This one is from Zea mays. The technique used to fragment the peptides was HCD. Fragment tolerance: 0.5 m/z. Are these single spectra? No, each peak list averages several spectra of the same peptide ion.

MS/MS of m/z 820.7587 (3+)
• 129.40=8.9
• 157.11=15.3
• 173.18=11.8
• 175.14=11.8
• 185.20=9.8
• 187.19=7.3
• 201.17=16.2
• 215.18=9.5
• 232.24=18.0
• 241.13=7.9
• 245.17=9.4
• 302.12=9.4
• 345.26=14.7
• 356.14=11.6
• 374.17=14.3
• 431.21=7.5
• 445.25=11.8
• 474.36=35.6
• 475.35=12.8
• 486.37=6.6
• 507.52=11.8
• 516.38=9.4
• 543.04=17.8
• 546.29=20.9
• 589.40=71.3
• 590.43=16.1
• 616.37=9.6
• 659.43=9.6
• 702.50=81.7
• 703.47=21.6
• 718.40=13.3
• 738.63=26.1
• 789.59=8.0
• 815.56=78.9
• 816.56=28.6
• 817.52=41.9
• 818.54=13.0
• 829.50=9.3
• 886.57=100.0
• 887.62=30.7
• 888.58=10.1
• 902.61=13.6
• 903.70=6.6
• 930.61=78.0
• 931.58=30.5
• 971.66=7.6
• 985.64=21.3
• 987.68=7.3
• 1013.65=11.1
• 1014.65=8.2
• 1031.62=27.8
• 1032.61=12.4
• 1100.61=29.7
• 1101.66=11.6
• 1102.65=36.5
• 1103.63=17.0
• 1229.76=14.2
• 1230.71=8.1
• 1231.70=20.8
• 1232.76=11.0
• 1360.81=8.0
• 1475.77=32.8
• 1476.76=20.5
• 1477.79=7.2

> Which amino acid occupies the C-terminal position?
R, that is, arginine.

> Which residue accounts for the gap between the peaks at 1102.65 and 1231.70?
Subtraction gives 129.05, which matches the residue mass of glutamate (E) (129.04).

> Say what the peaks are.
y1 +R 175.14; y2 +G 232.24; y3 +L 345.26; y3++ 173.18; y4 +E 474.36; y5 +D 589.40; y6 +L 702.50; y7 +L 815.56; y8 +A 886.57; y9 +V 985.64; y10 +D 1100.61; y11 +E 1229.76; b2 +AL 185.20; b6 718.40; b7 +V 817.52; b8 +I 930.61; b9 +T 1031.62; b9++ 516.38; b10 +A 1102.65; b11 +E 1231.70; b11++ 616.37; b12 +E 1360.81; b13 +D 1475.77; b13++ 738.63; y2-NH3 215.18; b9-H2O 1013.65; a7 789.59; a8 902.61; y1-H2O or a2 157.11; y4 13C 475.35; y5 13C 590.43; y6 13C 703.47; y7 13C 816.56; b7 13C 818.54; y8 13C 887.62; b8 13C 931.58; b9 13C 1032.61; y10 13C 1101.66; b10 13C 1103.63; y11 13C 1230.71; b11 13C 1232.76; b13 13C 1476.76

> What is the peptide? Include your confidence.
ALFDRDVITAEEDVALLDELGR
Est. probability: 99%

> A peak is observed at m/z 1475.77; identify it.
Peak at m/z 1475.77, assigned b13: the first 13 residues (ALFDRDVITAEED), charge 1+.

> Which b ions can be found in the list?
b2, b6, b7, b8, b9, b10, b11, b12 and b13.

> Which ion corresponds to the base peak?
Peak m/z 886.57 -> y8: the last 8 residues (ALLDELGR), charge 1+.